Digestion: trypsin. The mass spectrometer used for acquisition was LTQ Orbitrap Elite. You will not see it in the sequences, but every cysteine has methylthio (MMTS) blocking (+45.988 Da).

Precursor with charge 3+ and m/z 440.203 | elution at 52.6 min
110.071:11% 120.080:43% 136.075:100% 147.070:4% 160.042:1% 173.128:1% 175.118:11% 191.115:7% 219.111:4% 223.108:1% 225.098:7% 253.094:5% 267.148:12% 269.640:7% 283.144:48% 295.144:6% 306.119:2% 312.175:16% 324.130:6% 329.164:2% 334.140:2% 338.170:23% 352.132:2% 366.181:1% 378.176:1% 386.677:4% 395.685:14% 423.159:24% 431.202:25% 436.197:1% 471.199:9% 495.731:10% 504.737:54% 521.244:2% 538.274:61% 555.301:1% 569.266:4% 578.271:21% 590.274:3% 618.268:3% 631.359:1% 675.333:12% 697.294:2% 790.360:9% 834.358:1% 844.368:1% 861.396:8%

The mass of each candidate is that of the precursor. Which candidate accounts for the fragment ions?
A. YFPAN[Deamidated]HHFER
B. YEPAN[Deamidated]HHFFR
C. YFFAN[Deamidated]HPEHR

YFFAN[Deamidated]HPEHR, option C. How many b and y ions match? 3 for A, 2 for B and 12 for C.

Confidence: 99%
Ion assignments: 175.118 y1; 312.175 y2; 538.274 y4; 269.640 y4^2; 675.333 y5; 338.170 y5^2; 790.360 y6; 395.685 y6^2; 861.396 y7; 431.202 y7^2; 504.737 y8^2; 578.271 y9^2; 521.244 y4-NH3; 329.164 y5-H2O^2; 386.677 y6-H2O^2; 844.368 y7-NH3; 495.731 y8-H2O^2; 569.266 y9-H2O^2; 283.144 a2; 225.098 internal-N[Deamidated]H-CO; 253.094 internal-N[Deamidated]H; 267.148 internal-FF-CO; 295.144 internal-FF; 324.130 internal-AN[Deamidated]H; 334.140 internal-FAN[Deamidated]; 366.181 internal-FFA; 471.199 internal-FAN[Deamidated]H; 110.071 immonium H; 120.080 immonium F; 136.075 immonium Y